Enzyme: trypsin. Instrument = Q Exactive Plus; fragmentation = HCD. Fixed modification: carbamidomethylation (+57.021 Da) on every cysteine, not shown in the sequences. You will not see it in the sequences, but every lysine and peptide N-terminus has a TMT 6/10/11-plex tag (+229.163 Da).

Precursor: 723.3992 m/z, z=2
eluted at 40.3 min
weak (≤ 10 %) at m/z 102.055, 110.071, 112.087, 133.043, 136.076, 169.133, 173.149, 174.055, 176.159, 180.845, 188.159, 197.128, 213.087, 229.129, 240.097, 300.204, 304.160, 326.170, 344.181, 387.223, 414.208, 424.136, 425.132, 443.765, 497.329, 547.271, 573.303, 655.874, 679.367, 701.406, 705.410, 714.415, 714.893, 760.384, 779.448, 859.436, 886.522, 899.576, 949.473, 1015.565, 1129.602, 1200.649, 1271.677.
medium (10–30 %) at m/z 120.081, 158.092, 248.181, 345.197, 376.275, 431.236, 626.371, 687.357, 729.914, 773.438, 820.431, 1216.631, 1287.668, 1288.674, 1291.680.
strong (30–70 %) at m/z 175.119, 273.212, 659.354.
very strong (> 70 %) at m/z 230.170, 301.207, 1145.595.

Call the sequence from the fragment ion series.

The precursor m/z of 723.3992 at charge 2+ translates to a neutral mass of 1444.784 Da.

y series, C-terminal end first, starting from the mass of water plus a proton (19.018):
y1 175.119: +156.101 = R
y 431.236: +256.117 = a gap consistent with Q + Q
y 820.431: +389.195 = a gap, not read here
y 949.473: +129.042 = E
y 1145.595: +196.122 = perhaps P + V (order unknown)
Final y -> MH+: 300.20 = A with the terminal +229.16

Here is the b series, read from the N-terminus and starting from a proton (1.007):
b1 301.207: +300.200 = A with the terminal +229.16
b3 497.329: +196.122 = perhaps P + V (order unknown)
b4 626.371: +129.042 = E
b5 773.438: +147.067 = F
b6 886.522: +113.084 = L/I
b7 1015.565: +129.043 = E
b8 1129.602: +114.037 = N
b9 1200.649: +71.047 = A
b10 1271.677: +71.028 = A
Interval from the last b ion to the full peptide (MH+ less H2O): 156.10 = R

These singly charged ions give only part of the sequence: A<gap 196.122>EFLENAAR. Mass does not tell L from I, so L stands for either.

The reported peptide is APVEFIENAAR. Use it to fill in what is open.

- PV: calculated 196.121, observed 196.122
Total: 1444.788 Da calculated, 1444.784 Da from the precursor.

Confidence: high, 99%
Assignments: [(102.06, "imm E"), (112.09, "imm R-NH3"), (120.08, "imm F"), (158.09, "y1-NH3"), (169.13, "internal PV-CO"), (175.12, "y1"), (197.13, "internal PV"), (229.13, "y2-NH3"), (230.17, "tag ion"), (273.21, "a1"), (301.21, "b1"), (326.17, "internal PVE"), (414.21, "y4-NH3"), (431.24, "y4"), (497.33, "b3"), (573.30, "y10^2"), (626.37, "b4"), (714.89, "parent-NH3^2"), (773.44, "b5"), (820.43, "y7"), (886.52, "b6"), (949.47, "y8"), (1015.57, "b7"), (1129.60, "b8"), (1145.60, "y10"), (1200.65, "b9"), (1271.68, "b10")]